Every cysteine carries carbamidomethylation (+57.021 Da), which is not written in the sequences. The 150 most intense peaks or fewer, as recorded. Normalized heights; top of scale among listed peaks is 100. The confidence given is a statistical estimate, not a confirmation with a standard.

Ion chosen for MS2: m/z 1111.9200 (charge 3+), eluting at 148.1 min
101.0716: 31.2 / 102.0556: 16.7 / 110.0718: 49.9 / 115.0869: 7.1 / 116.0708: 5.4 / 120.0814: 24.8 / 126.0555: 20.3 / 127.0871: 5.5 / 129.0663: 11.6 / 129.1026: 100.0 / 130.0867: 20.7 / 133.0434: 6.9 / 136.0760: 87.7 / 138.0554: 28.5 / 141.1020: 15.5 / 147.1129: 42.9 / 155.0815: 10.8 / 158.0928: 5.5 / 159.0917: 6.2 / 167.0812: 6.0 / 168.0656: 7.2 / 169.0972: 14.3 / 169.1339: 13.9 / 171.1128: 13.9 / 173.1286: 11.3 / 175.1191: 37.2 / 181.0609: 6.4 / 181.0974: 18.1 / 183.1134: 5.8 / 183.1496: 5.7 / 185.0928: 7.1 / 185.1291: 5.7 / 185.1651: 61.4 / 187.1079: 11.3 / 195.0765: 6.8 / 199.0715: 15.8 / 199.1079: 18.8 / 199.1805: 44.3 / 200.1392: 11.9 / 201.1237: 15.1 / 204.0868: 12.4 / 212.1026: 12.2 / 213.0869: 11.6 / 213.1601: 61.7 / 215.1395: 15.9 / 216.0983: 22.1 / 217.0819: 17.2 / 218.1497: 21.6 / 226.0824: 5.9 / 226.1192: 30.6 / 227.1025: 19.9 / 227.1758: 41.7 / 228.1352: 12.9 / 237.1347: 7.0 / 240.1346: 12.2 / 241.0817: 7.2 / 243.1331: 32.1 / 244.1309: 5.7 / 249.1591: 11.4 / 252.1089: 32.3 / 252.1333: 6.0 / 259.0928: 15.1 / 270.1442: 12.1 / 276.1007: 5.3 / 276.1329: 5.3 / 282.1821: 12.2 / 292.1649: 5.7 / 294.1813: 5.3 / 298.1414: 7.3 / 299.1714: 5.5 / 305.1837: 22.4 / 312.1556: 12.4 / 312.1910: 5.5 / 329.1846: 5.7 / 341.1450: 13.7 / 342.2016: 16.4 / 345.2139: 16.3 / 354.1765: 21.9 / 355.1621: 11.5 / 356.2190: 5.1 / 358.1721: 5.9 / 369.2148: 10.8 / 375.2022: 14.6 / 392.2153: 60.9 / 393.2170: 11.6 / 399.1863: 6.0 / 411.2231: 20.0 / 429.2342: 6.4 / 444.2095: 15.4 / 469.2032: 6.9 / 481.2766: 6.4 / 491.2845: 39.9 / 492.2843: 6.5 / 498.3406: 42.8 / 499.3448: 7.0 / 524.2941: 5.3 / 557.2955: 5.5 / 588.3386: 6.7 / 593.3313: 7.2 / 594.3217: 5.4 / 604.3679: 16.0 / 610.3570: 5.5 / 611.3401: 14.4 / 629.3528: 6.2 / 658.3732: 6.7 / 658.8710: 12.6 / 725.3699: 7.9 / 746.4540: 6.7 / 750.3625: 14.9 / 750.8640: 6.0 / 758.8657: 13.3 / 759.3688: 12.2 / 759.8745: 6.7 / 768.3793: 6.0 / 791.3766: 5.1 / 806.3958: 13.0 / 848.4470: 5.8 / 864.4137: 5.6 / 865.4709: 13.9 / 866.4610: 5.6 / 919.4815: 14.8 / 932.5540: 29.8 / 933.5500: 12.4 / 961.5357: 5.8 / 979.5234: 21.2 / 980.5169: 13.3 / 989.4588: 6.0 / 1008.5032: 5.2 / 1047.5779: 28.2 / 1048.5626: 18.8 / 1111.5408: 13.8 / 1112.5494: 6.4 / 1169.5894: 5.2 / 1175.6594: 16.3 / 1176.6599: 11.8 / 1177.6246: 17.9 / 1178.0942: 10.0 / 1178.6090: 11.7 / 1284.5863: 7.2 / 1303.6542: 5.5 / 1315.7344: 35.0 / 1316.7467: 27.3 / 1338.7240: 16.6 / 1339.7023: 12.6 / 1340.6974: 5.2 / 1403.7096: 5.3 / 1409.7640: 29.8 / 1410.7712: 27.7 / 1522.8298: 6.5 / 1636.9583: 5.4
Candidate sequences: {"VLESVTVHNPENQSYLIAYKDSQLIVSSAK picked at isotope +1": 0.90}
Formula: C148H238N38O49
Matched intensity: 45%
Protein match: Wings apart-like protein homolog (WAPL, Q7Z5K2)
Neutral mass: 3332.738 Da (M+1 peak)
Order not fixed by the main ion series: V1-L2, V5-T6, V7-H8, P10-L16, S22-L24
Fragment annotation: 129.1026 y1-H2O; 136.0760 imm Y; 213.1601 b2; 185.1651 a2; 392.2153 y4; 110.0718 imm H; 147.1129 y1; 491.2845 y5; 101.0716 imm Q; 932.5540 y9; 1409.7640 y13; 1047.5779 y10; 1410.7712 y13 isotope; 305.1837 y3; 218.1497 y2; 979.5234 b9; 130.0867 y1-NH3; 411.2231 b4-H2O; 1177.6246 y21 2+; 102.0556 imm E; 1338.7240 y12; 342.2016 b3; 1175.6594 y11; 604.3679 y6; 444.2095 internal DSQL; 201.1237 y2-NH3; 611.3401 b6-H2O; 865.4709 b8; 341.1450 internal NPE; 758.8657 b14-H2O 2+; 933.5500 y9 isotope; 759.3688 b14-H2O 2+ isotope; 200.1392 y2-H2O; 1176.6599 y11 isotope; 393.2170 y4 isotope; 469.2032 internal PENQ; 588.3386 y11 2+; 759.8745 b14-H2O 2+ 2nd isotope; 1522.8298 y14; 492.2843 y5 isotope; 429.2342 b4; 629.3528 b6; 329.1846 internal SQL; 524.2941 y10 2+

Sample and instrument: Species of origin: Homo sapiens. Protein digestion was performed with trypsin. Fragmentation technique: HCD.